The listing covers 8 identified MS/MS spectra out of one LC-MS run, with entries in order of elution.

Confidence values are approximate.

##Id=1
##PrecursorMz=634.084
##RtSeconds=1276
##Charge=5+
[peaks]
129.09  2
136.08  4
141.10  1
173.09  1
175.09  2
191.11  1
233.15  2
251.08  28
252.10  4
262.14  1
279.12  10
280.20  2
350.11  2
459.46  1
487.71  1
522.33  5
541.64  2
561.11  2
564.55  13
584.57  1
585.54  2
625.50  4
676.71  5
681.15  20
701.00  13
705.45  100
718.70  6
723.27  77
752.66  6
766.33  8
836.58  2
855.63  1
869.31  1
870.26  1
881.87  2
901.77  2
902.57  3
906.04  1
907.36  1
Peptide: DYAPPPRDYTYRDYSHSSSRDDYPSR
Probability: 90%
Not ruled out: none
Bonds covered: 5 of 25 | Neutral mass: 3165.384 Da
Identified fragments: a2 (251.08), b2 (279.12), y18+++ (752.66), y4 (522.33), imm(Y) (136.08), y10++ (585.54), y1 (175.09)

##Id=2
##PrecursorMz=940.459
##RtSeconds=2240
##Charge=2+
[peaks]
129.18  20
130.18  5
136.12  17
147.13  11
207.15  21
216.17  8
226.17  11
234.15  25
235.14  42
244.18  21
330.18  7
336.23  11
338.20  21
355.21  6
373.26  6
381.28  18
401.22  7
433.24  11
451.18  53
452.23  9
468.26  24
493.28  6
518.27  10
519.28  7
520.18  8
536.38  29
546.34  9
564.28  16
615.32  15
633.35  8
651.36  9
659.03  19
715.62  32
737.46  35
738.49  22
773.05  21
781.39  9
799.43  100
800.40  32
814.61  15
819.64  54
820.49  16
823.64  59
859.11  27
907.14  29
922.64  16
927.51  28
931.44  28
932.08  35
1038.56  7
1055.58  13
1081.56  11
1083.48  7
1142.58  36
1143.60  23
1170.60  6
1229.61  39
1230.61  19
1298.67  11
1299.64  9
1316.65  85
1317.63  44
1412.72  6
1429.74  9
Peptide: YATDISSSQKPSFSFSK
Probability: 99%
Not ruled out: none
Bonds covered: 15 of 16 | Source protein: Adenomatous polyposis coli protein (Apc, Q61315) | Neutral mass: 1878.903 Da
Identified fragments: y7 (799.43), y12 (1316.65), y15++ (823.64), b4 (451.18), y12 M+1 (1317.63), b2 (235.14), y11 (1229.61), y10 (1142.58), y13++ (715.62), y7 M+1 (800.40), precursor-H2O++ (931.44), y8 (927.51), y16++ (859.11), y2 (234.15), y4 (468.26), y10 M+1 (1143.60), a2 (207.15), y14++ (773.05), y1-H2O (129.18), y12++ (659.03), y11 M+1 (1230.61), y3 (381.28), b5 (564.28), y15-H2O++ (814.61), y5 (615.32), y9 (1055.58), b10 (1081.56), b4-H2O (433.24), b3 (336.23), y12-H2O (1298.67), y1 (147.13), b5-H2O (546.34), y7-H2O (781.39), b6 (651.36), y13 (1429.74), b4 M+1 (452.23), b6-H2O or b12++ (633.35), y2-H2O (216.17), y9-NH3 (1038.56)

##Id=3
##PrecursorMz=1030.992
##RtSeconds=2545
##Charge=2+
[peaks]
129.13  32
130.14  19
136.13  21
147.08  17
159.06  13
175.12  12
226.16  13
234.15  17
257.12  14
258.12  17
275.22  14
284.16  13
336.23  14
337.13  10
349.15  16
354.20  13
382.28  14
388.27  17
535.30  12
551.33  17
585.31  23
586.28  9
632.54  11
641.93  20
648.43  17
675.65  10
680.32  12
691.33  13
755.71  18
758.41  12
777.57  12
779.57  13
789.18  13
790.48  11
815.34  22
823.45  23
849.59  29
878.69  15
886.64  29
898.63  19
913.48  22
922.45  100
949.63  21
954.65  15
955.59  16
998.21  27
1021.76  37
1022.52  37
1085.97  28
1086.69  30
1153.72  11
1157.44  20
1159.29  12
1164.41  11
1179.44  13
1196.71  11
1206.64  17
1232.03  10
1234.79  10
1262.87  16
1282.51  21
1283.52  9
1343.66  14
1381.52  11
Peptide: SSDQERYSSLEVEYLQK
Probability: 99%
Not ruled out: none
Bonds covered: 7 of 16 | Source protein: Nuclear pore complex protein Nup133 (Nup133, Q8R0G9) | Neutral mass: 2059.969 Da
Identified fragments: y1-H2O (129.13), y14++ (886.64), b11 (1282.51), imm(Y) (136.13), b11++ (641.93), y1 or a2 (147.08), y2-NH3 (258.12), y3 (388.27), y4 (551.33), y2 (275.22), y2-H2O (257.12), y6 (779.57), y5 (680.32), b2 (175.12), b12 (1381.52), b11 M+1 (1283.52)

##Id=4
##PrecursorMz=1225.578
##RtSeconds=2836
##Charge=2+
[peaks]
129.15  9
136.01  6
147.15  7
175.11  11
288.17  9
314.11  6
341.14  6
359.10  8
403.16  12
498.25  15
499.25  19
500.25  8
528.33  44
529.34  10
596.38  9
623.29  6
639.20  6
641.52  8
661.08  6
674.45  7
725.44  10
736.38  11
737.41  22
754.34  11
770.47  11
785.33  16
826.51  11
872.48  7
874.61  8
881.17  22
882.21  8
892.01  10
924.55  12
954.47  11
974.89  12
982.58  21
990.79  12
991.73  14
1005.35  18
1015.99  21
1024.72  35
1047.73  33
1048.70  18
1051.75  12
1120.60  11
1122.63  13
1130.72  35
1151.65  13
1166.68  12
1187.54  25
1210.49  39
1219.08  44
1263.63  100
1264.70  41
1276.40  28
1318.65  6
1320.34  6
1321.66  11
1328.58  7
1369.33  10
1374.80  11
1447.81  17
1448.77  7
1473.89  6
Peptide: TTEAPCSPGSQQPPSPDELPANVK
Probability: 90%
Not ruled out: none
Bonds covered: 11 of 23 | Source protein: Isoform 1 of Protein scribble homolog (Scrib, Q80U72-1) | Neutral mass: 2449.141 Da
Identified fragments: y12 (1263.63), y5 (528.33), y12 M+1 (1264.70), y20++ (1024.72), b12 (1187.54), y17++ (881.17), y9 (982.58), b4 (403.16), y18++ (924.55), y11 (1166.68), y7 (770.47), a2 (175.11), y5 M+1 (529.34), y1-H2O (129.15), b5 (500.25), y6 (641.52), y1 (147.15), b3-H2O (314.11)

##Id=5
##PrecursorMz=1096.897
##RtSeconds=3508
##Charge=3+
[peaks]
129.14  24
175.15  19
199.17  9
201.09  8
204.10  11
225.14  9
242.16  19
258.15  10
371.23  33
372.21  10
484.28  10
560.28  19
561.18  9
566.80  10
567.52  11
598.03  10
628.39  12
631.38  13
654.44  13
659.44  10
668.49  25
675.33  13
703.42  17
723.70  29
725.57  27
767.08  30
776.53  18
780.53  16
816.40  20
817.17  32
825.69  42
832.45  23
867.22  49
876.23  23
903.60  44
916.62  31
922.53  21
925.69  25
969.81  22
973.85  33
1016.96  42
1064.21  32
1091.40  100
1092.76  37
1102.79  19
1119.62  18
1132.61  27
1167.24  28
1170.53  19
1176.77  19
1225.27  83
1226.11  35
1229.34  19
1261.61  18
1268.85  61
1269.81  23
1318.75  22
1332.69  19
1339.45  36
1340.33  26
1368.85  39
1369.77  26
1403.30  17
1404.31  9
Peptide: IQELQSEKETLSTQLDLAETKAESEQLAR
Probability: 99%
Not ruled out: none
Bonds covered: 14 of 28 | Source protein: Rho-associated protein kinase 1 (Rock1, P70335) | Neutral mass: 3287.669 Da
Identified fragments: y8 (903.60), y27+++ (1016.96), y24++ (1339.45), y26+++ (973.85), b3 (371.23), y13++ (723.70), y21++ (1167.24), y10 (1132.61), y7 (832.45), b16++ (922.53), y1 (175.15), y12 (1332.69), b2 (242.16), y20++ (1102.79), b22++ (1229.34), y11 (1261.61), y6 (703.42), y25++ (1403.30), y11++ (631.38), b4 (484.28), b3 M+1 (372.21), y10++ (566.80), b2-NH3 (225.14)

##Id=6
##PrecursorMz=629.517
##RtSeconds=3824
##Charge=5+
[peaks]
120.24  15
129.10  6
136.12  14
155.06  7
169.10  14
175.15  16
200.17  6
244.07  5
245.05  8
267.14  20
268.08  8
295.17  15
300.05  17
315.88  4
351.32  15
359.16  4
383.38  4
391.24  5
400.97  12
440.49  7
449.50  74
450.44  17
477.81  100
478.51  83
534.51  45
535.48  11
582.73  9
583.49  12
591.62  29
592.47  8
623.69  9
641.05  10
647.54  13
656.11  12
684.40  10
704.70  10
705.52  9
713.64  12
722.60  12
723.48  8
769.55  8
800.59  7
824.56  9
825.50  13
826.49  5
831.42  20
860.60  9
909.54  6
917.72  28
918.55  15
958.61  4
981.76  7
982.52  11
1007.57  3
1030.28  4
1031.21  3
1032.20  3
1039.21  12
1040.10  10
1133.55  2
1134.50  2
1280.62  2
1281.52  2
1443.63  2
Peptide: FFYQKEHWNYFGADENLGPVAVSIRR
Probability: 99%
Not ruled out: none
Bonds covered: 14 of 25 | Source protein: Signal-induced proliferation-associated 1-like protein 1 (Sipa1l1, Q8C0T5) | Neutral mass: 3142.549 Da
Identified fragments: y9++ (477.81), y8++ (449.50), y10++ (534.51), y11++ (591.62), b14++ (917.72), a2 (267.14), y1 (175.15), b2 (295.17), y6++ (351.32), imm(Y) (136.12), b6-H2O (825.50), b10++ (722.60), y7++ (400.97), y12++ (656.11), y13++ (713.64), b16++ (1039.21), b9++ (641.05), y6-NH3 (684.40), b12++ (824.56), y7 (800.59), b6-H2O M+1 (826.49), y5++ (315.88), b9 (1280.62), b10 (1443.63)

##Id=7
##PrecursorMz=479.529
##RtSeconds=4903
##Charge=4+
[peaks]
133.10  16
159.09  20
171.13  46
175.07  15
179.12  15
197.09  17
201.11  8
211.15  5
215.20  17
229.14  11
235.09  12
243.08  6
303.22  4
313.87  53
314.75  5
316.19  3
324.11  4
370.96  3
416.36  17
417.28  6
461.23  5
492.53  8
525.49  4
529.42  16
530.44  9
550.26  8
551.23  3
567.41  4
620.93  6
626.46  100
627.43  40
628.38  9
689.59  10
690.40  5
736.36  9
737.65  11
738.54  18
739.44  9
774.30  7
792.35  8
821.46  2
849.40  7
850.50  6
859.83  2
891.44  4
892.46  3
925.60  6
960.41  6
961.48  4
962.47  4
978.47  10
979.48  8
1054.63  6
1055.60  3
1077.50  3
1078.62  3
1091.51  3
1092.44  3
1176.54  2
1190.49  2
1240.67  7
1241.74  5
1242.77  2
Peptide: VVELPHWEWLPLLKR
Probability: 99%
Not ruled out: none
Bonds covered: 11 of 14 | Source protein: FAST kinase domain-containing protein 5, mitochondrial (Fastkd5, Q7TMV3) | Neutral mass: 1914.087 Da
Identified fragments: y5 (626.46), y5++ (313.87), a2 (171.13), y5 M+1 (627.43), imm(W) (159.09), y3 (416.36), y4 (529.42), y1 (175.07), y10++ (689.59), y11+++ (492.53), y9 (1240.67), y3 M+1 (417.28), y7 (925.60), y8 (1054.63), y9++ (620.93), y9 M+1 (1241.74), y2 (303.22), y8 M+1 (1055.60), b9 (1176.54)

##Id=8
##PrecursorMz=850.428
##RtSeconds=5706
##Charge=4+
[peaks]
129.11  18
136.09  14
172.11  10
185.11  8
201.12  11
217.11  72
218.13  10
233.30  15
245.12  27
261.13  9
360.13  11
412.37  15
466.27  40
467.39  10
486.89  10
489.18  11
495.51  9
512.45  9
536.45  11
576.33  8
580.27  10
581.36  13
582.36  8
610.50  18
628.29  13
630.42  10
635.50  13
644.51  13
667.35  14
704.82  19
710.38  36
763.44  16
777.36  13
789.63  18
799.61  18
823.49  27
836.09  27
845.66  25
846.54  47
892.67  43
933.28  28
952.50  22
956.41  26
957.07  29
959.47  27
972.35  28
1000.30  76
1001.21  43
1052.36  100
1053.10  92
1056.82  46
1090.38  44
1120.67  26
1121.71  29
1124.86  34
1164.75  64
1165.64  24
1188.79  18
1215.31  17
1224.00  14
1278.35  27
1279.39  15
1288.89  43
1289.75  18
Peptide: MIDELNKQVSELSQLYREAQAELEDYRK
Probability: 99%
Not ruled out: none
Bonds covered: 20 of 27 | Source protein: Ankycorbin (Rai14, Q9EP71) | Neutral mass: 3397.683 Da
Identified fragments: y26+++ (1052.36), y16++ (1000.30), a2 (217.11), y19++ (1164.75), y17++ (1056.82), y14++ (892.67), b22++ (1288.89), y3 (466.27), y5 (710.38), b19++ (1124.86), y23+++ (933.28), b8 (972.35), y13++ (836.09), y6 (823.49), b2 (245.12), y21++ (1278.35), y15++ (956.41), y7 (952.50), y17+++ (704.82), b20++ (1188.79), y1-H2O (129.11), b14-H2O++ (799.61), b21-H2O++ (1215.31), y6++ (412.37), b21++ (1224.00), imm(Y) (136.09), y4 (581.36), b11++ (644.51), b9++ (536.45), b3 (360.13), b4 (489.18), y3 M+1 (467.39), b10++ (580.27), b8++ (486.89), y8++ (512.45), y9++ (576.33)

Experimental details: Sample from Mus musculus. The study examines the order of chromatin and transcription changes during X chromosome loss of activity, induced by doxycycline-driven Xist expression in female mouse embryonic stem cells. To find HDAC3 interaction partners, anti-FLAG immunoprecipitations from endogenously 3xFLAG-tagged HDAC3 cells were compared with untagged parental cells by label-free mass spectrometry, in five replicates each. The sample: strain: TX1072 female embryonic stem cell line or derived clone; material: embryonic stem cell nuclear extract; extract: anti-FLAG immunoprecipitation, on-bead digest. Protease: trypsin. Recorded with HCD fragmentation (instrument: Orbitrap Fusion). The fragment scans are low resolution (about ±0.5 m/z).